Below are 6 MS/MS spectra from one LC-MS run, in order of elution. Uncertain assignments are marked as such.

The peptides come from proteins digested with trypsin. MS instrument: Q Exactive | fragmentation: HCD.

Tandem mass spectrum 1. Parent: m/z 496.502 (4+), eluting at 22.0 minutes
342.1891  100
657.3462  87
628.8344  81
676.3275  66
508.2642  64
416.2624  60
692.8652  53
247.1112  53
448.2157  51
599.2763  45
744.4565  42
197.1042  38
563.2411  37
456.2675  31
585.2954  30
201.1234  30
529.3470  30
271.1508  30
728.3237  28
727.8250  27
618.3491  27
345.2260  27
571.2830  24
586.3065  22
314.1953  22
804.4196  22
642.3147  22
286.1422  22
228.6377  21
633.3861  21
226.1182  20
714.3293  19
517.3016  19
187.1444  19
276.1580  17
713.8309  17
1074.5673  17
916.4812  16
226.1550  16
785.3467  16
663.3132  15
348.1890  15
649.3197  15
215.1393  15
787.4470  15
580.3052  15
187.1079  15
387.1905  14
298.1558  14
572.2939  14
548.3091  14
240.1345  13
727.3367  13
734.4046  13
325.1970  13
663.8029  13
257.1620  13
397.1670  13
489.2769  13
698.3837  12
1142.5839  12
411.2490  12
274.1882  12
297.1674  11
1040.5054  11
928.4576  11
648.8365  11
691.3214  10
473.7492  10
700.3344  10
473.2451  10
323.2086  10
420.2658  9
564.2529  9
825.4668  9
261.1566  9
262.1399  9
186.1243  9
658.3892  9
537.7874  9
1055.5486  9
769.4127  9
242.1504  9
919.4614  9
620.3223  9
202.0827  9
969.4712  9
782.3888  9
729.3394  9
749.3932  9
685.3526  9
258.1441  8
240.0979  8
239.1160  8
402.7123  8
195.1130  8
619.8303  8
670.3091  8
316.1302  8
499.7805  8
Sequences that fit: {"[Carbamidomethyl]-GRAPC[Carbamidomethyl]AGPSREEELAAVR": "low"}
Marked peaks:
- 226.1182: AGP internal
- 242.1504: AAV internal
- 257.1620: y2-NH3
- 271.1508: b2
- 274.1882: y2
- 314.1953: a3
- 325.1970: RAP internal
- 342.1891: b3
- 345.2260: y3
- 416.2624: y4
- 529.3470: y5
- 580.3052: y10²⁺
- 599.2763: b5
- 619.8303: y11-H2O²⁺
- 620.3223: y11-NH3²⁺
- 628.8344: y11²⁺
- 642.3147: a6
- 648.8365: y12-NH3²⁺
- 657.3462: y12²⁺
- 658.3892: y6
- 663.3132: b12²⁺
- 670.3091: b6
- 692.8652: y13²⁺
- 727.3367: b7
- 727.8250: b13²⁺
- 728.3237: PSREEE internal
- 769.4127: y7-H2O
- 916.4812: y8
- 1055.5486: y9-NH3
- 1142.5839: y10-NH3

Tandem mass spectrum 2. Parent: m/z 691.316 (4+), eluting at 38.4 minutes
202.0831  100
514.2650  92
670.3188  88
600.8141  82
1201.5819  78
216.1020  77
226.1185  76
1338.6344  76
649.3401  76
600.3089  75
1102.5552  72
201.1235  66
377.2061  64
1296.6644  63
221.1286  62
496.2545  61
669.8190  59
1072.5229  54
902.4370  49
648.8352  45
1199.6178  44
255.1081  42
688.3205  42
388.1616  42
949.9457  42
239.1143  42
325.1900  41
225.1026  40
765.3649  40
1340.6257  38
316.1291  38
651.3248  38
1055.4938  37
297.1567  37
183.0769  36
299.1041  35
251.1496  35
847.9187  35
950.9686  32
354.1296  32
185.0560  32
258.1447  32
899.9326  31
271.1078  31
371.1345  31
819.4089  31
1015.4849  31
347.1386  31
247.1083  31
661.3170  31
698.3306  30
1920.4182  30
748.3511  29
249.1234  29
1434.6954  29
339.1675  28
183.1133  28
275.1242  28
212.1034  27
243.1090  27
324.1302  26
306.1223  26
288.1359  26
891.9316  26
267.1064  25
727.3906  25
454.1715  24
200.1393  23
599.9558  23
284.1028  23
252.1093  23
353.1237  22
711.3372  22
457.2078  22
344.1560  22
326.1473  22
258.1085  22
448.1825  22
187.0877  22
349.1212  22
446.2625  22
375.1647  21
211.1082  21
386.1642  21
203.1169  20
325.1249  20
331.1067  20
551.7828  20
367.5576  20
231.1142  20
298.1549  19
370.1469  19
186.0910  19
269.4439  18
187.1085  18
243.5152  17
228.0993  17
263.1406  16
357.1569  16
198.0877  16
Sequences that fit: {"WQ[Deamidated]QGN[Deamidated]TFTC[Carbamidomethyl]SVLHEGLHNHHTEK": "low", "WQ[Deamidated]Q[Deamidated]GNTFTC[Carbamidomethyl]SVLHEGLHNHHTEK": "very low", "WQ[Deamidated]QGNTFTC[Carbamidomethyl]SVLHEGLHNHHTEK isolated at M+1": "very low"}
Marked peaks (best match):
- 249.1234: y4-NH3²⁺
- 258.1447: y2-H2O
- 288.1359: a2
- 299.1041: b2-NH3
- 306.1223: HEG-H2O internal
- 316.1291: b2
- 324.1302: HEG internal
- 331.1067: TC[Carbamidomethyl]S-H2O internal
- 339.1675: y8³⁺
- 347.1386: C[Carbamidomethyl]SV internal
- 349.1212: TC[Carbamidomethyl]S internal
- 377.2061: y3
- 496.2545: y4-H2O
- 514.2650: y4
- 599.9558: y15³⁺
- 651.3248: y5
- 661.3170: y11-NH3²⁺
- 669.8190: y11²⁺
- 670.3188: y11²⁺ iso1
- 748.3511: y6-NH3
- 765.3649: y6
- 819.4089: y14²⁺
- 902.4370: y7
- 949.9457: y16²⁺
- 1055.4938: y9-NH3
- 1072.5229: y9
- 1201.5819: y10
- 1338.6344: y11
- 1434.6954: y12-NH3

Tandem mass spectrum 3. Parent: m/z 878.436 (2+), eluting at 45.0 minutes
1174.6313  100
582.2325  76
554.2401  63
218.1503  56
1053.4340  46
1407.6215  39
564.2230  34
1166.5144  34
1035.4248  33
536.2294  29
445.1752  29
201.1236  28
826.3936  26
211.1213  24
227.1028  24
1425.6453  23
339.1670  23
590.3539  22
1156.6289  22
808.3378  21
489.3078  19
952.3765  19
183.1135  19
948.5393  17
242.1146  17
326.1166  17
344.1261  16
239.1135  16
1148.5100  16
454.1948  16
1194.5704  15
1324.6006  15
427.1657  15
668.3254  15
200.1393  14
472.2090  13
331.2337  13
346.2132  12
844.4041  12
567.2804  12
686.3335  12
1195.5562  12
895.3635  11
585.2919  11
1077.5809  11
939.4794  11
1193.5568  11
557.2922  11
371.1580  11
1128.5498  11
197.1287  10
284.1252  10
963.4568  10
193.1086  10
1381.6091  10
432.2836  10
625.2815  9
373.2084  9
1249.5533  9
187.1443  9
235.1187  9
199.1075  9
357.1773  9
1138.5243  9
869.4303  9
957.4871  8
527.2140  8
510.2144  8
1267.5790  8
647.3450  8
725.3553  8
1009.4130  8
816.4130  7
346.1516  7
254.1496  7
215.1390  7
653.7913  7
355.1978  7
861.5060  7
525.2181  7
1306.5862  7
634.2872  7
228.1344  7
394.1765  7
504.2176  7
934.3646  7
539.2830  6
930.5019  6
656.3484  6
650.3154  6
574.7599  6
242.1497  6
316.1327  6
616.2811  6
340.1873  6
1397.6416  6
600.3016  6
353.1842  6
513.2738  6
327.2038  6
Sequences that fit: {"C[Pyro-carbamidomethyl]TVTHPESGTLTGTIAK": "medium"}
Marked peaks:
- 187.1443: TL-CO internal
- 197.1287: TL-H2O internal
- 199.1075: PE-CO internal
- 200.1393: y2-H2O
- 201.1236: y2-NH3
- 211.1213: TH-CO internal
- 215.1390: TL internal
- 218.1503: y2
- 227.1028: PE internal
- 235.1187: HP internal
- 239.1135: TH internal
- 316.1327: a3
- 326.1166: b3-H2O
- 331.2337: y3
- 344.1261: b3
- 371.1580: PESG internal
- 373.2084: GTLT internal
- 427.1657: b4-H2O
- 432.2836: y4
- 445.1752: b4
- 489.3078: y5
- 527.2140: b10²⁺
- 554.2401: a5
- 564.2230: b5-H2O
- 574.7599: b11-H2O²⁺
- 582.2325: b5
- 585.2919: PESGTL internal
- 590.3539: y6
- 625.2815: b12-H2O²⁺
- 634.2872: b12²⁺
- 647.3450: y13-H2O²⁺
- 653.7913: b13-H2O²⁺
- 656.3484: y13²⁺
- 808.3378: b7
- 861.5060: y9
- 869.4303: prec-H2O²⁺
- 895.3635: b8
- 934.3646: b9-H2O
- 948.5393: y10
- 952.3765: b9
- 1035.4248: b10-H2O
- 1053.4340: b10
- 1077.5809: y11
- 1138.5243: a11
- 1148.5100: b11-H2O
- 1156.6289: y12-H2O
- 1166.5144: b11
- 1174.6313: y12
- 1249.5533: b12-H2O
- 1267.5790: b12
- 1306.5862: b13-H2O
- 1324.6006: b13
- 1397.6416: a14
- 1407.6215: b14-H2O
- 1425.6453: b14

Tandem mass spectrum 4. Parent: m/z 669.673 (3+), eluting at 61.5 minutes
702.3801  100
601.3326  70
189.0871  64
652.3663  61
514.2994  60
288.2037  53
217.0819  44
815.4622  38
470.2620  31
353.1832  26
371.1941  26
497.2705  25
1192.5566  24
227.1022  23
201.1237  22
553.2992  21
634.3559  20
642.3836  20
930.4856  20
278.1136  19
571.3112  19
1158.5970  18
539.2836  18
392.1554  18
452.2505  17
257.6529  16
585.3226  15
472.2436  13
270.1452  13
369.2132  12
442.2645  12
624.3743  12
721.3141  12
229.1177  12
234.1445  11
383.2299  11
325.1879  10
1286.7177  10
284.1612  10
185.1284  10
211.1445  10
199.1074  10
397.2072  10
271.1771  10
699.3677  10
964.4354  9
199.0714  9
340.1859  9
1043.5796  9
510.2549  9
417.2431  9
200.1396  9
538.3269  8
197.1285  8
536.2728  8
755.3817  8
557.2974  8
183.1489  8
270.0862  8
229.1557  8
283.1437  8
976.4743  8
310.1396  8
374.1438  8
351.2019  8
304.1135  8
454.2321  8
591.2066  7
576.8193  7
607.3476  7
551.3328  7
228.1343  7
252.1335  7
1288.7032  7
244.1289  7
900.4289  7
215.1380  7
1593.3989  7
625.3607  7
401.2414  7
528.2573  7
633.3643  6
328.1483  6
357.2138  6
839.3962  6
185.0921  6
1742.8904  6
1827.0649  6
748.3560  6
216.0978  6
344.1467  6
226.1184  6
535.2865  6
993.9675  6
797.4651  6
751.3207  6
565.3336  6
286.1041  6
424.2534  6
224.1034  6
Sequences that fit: {"SESW[Trp->Kynurenin]NLKDLDITSPELR": "fairly high"}
Explained intensity: 54%
Bonds covered: 12 of 16
Protein's organism: Homo sapiens
Marked peaks:
- 185.0921: SP internal
- 189.0871: a2
- 197.1285: IT-H2O internal
- 199.0714: b2-H2O
- 199.1074: PE-CO internal
- 200.1396: NL-CO internal
- 201.1237: DL-CO internal
- 215.1380: IT internal
- 217.0819: b2
- 227.1022: PE internal
- 228.1343: NL internal
- 229.1177: DL internal
- 244.1289: KD internal
- 257.6529: y4²⁺
- 271.1771: y2-NH3
- 278.1136: SW[Trp->Kynurenin] internal
- 286.1041: b3-H2O
- 288.2037: y2
- 304.1135: b3
- 340.1859: PEL internal
- 344.1467: DLD internal
- 357.2138: LKD internal
- 374.1438: SW[Trp->Kynurenin]N-H2O internal
- 392.1554: SW[Trp->Kynurenin]N internal
- 417.2431: y3
- 472.2436: KDLD internal
- 497.2705: y4-NH3
- 514.2994: y4
- 591.2066: b5-NH3
- 601.3326: y5
- 702.3801: y6
- 721.3141: b6
- 815.4622: y7
- 930.4856: y8
- 964.4354: b8
- 1043.5796: y9
- 1158.5970: y10
- 1192.5566: b10

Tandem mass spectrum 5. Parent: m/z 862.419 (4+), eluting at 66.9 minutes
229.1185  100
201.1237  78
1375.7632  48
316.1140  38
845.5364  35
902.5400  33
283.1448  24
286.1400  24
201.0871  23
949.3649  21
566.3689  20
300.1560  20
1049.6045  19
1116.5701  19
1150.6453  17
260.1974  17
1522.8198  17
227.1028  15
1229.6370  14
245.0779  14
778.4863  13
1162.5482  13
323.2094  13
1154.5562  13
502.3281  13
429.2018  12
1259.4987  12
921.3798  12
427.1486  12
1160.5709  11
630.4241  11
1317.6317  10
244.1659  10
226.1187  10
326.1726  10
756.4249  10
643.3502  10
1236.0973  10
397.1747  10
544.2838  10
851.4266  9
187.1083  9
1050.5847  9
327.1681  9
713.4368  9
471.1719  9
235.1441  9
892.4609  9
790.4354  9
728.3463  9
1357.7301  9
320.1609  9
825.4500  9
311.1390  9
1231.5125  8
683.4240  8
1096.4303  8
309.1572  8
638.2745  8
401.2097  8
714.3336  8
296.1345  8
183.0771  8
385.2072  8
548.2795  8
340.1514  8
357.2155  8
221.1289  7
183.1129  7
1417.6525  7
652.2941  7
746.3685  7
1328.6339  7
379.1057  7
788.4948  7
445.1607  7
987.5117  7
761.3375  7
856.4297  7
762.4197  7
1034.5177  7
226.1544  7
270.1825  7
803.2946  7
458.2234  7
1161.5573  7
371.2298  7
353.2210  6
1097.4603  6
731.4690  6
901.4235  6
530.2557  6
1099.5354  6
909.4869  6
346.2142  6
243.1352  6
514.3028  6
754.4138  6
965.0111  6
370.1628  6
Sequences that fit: {"VEAEDLGVYYC[Carbamidomethyl]W[Oxidation]QGTHFPQTFGGGTKLEIK": "medium"}
Marked peaks:
- 201.1237: a2
- 229.1185: b2
- 260.1974: y2
- 270.1825: LGV internal
- 286.1400: DLG internal
- 296.1345: GTH internal
- 300.1560: b3
- 309.1572: PQT-H2O internal
- 316.1140: AED internal
- 320.1609: GVY internal
- 327.1681: PQT internal
- 371.2298: y3-H2O
- 385.2072: DLGV internal
- 429.2018: b4
- 445.1607: EAED internal
- 502.3281: y4
- 630.4241: y5
- 714.3336: b7
- 731.4690: y6
- 788.4948: y7
- 902.5400: y9
- 909.4869: y17²⁺
- 965.0111: y18-NH3²⁺
- 1049.6045: y10
- 1150.6453: y11
- 1154.5562: y20²⁺
- 1236.0973: y21²⁺
- 1317.6317: y22²⁺
- 1357.7301: y13-H2O
- 1375.7632: y13
- 1522.8198: y14

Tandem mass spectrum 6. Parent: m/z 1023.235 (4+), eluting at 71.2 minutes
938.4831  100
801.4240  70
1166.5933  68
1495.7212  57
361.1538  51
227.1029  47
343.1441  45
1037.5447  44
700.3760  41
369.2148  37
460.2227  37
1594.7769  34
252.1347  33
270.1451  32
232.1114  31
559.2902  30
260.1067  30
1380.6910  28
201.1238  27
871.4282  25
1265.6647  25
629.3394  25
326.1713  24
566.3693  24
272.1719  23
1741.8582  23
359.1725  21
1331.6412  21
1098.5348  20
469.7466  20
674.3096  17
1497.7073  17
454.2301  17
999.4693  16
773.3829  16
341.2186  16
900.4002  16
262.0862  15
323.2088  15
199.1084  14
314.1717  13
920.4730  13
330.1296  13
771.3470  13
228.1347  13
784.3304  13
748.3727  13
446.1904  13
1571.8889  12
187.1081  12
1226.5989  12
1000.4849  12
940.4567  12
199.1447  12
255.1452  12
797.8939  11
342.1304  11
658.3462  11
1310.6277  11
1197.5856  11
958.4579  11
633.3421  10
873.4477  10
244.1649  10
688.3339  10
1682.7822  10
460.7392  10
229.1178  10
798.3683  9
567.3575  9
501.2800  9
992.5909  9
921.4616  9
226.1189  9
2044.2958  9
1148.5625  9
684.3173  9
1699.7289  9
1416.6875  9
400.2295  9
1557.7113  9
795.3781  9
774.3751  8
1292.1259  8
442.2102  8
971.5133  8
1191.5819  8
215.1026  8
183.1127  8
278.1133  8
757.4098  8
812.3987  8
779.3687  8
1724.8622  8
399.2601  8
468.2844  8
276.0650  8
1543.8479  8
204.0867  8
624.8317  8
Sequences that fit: no confident match